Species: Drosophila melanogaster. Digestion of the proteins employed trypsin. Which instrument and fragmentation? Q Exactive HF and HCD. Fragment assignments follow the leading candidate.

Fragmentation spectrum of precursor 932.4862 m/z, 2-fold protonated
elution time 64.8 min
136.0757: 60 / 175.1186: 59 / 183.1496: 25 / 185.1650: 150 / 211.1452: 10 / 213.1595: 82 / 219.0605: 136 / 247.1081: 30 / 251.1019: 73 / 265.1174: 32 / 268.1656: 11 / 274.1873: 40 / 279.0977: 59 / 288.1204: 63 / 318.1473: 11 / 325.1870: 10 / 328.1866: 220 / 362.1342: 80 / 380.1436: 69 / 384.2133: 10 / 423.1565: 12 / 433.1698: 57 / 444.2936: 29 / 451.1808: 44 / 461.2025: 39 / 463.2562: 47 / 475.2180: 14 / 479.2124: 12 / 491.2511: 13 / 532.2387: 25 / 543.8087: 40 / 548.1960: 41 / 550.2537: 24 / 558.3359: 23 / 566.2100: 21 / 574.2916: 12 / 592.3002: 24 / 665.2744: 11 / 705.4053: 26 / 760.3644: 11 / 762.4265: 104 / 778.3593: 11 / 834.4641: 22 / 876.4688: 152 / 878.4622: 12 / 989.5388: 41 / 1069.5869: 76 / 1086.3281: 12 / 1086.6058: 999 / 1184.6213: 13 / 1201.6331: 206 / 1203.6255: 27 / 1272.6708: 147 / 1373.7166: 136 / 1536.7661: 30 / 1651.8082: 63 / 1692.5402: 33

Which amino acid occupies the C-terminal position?
R = arginine.

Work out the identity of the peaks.
175.1186 [y1] | 274.1873 [y2] | 444.2936 [y4] | 558.3359 [y5] | 705.4053 [y6] | 762.4265 [y7] | 876.4688 [y8] | 1086.6058 [y10] | 543.8087 [y10(2+)] | 1201.6331 [y11] | 1272.6708 [y12] | 1373.7166 [y13] | 1651.8082 [y15] | 213.1595 [b2] | 328.1866 [b3] | 491.2511 [b4] | 592.3002 [b5] | 778.3593 [b7] | 1069.5869 [y10-17] | 574.2916 [b5-18] | 185.1650 [a2] | 463.2562 [a4] | 183.1496 [int(PI-28)] | 211.1452 [int(PI)] | 247.1081 [int(YT-18)] | 251.1019 [int(DY-28)] | 265.1174 [int(YT)] | 279.0977 [int(DY)] | 288.1204 [int(TAD)] | 325.1870 [int(PIN)] | 362.1342 [int(DYT-18)] | 380.1436 [int(DYT)] | 451.1808 [int(DYTA)] | 479.2124 [int(VDYT)] | 136.0757 [imm(Y)]

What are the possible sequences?
IVDYTADPINGFNAVVR
Certainty: confident, 99%

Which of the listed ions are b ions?
b2, b3, b4, b5 and b7.

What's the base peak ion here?
The peak at m/z 1086.6058 belongs to y10, i.e. the last 10 residues (PINGFNAVVR), charge 1+.

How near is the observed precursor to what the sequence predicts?
The computed m/z is 932.4836; the error is therefore +2.8 ppm.

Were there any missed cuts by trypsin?
Missed sites: 0.